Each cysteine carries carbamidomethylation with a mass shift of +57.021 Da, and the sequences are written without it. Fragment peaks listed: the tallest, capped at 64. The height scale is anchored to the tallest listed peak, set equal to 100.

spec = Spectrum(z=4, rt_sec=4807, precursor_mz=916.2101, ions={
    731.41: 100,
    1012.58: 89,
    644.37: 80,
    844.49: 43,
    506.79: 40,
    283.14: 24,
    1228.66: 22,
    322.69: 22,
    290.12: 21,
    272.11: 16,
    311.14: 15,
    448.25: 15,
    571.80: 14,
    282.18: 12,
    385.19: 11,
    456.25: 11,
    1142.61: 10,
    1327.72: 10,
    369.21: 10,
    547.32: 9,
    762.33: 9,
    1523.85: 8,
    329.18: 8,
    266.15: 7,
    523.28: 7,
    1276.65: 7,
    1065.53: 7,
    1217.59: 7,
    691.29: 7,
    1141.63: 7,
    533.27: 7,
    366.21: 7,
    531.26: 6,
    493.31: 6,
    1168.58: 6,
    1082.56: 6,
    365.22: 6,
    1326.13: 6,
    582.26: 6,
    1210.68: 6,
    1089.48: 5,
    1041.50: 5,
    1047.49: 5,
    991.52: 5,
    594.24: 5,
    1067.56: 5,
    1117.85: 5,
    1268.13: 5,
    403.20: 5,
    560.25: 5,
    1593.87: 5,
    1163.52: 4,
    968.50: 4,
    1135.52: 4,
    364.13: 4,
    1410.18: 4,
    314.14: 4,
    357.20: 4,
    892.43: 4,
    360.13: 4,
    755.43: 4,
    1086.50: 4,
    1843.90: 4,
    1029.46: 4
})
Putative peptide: AMSLQCAPTEKPLSDTIKS[Phospho]PVVSEPAISPVSSVR
Estimated confidence: 0.75
Not ruled out: AMSLQCAPTEKPLS[Phospho]DTIKSPVVSEPAISPVSSVR [0.15]; AMSLQCAPTEKPLSDT[Phospho]IKSPVVSEPAISPVSSVR [0.05]
Too few site-determining ions to place the modification firmly.
Protein: Neurofilament protein (NF220, Q25388)
Protein positions: 671-704
Precursor neutral mass: 3660.811 Da
Marked peaks (best match):
731.41  y7
1012.58  y10
644.37  y6
844.49  y8
506.79  y10^2
1228.66  y12
322.69  y6^2
290.12  b3
272.11  b3-18
448.25  y4
282.18  internal-PAI
385.19  b4-18
456.25  internal-PTEK
1327.72  y13
369.21  internal-PAIS
547.32  y5
762.33  b7
1523.85  y15
329.18  internal-SLQ
1276.65  b24-98^2
691.29  b6
1141.63  y11
366.21  y7^2
531.26  b5
1089.48  b10
403.20  b4
364.13  internal-S[Phospho]PV
314.14  internal-SEP
360.13  internal-QCA
1843.90  b17

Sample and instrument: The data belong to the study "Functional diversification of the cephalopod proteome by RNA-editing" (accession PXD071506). Species in the dataset: Homo sapiens and Doryteuthis pealeii. Peptides were generated by digestion with trypsin. For these measurements the instrument was Orbitrap Exploris 480 and fragmentation was done by HCD.